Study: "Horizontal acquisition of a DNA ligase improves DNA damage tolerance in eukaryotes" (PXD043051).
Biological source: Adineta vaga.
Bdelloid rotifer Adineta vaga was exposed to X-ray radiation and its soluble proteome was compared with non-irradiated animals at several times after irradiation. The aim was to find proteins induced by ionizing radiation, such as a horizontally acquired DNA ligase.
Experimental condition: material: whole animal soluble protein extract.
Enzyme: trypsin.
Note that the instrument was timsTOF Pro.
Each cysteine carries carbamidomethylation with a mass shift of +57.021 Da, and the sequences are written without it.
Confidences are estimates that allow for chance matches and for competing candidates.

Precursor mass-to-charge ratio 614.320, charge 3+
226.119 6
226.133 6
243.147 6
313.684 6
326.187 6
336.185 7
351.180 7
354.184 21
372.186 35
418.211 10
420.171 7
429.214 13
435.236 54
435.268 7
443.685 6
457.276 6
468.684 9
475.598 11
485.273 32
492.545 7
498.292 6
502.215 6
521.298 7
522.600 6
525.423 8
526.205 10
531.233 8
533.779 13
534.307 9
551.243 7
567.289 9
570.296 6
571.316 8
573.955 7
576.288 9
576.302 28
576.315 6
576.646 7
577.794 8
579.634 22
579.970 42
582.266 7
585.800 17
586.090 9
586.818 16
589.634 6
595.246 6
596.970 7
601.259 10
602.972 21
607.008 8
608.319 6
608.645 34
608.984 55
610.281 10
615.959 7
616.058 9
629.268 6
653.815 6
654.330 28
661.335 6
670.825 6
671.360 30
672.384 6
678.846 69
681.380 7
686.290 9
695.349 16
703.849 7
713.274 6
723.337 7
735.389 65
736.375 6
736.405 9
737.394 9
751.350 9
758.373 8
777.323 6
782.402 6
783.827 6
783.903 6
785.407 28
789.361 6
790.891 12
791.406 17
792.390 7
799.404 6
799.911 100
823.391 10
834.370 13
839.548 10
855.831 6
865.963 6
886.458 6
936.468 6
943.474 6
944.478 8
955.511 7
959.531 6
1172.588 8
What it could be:
* NKEIWSQGINHVPYR - very strong, 99%
PTMs: none
Chemical formula: C83H125N25O23
Theoretical neutral mass: 1839.9380 Da
Matched intensity: 54%
Cleavages seen: 11 of 14
Specificity: one end was not made by the enzyme
Stretches of unproven order: N1-K2, P13-R15
Explained peaks: y3 435.24; y4 534.31; y6 785.41; y8 955.51; y11++ 678.85; y12++ 735.39; y13++ 799.91; b2 243.15; b3 372.19; b4 485.27; b5 671.36; b5++ 336.19; b6 758.37; b7 886.46; b8 943.47; b10++ 585.80; b11++ 654.33; y3-NH3 418.21; y9-NH3++ 533.78; y13-H2O++ 790.89; y13-NH3++ 791.41; b2-NH3 226.12; b3-H2O 354.18; b12-NH3++ 695.35; a4 457.28; p-H2O+++ 608.32; p-NH3+++ 608.65; int(NHV) 351.18; int(EIW) 429.21; p-NH3+++ isotope 608.98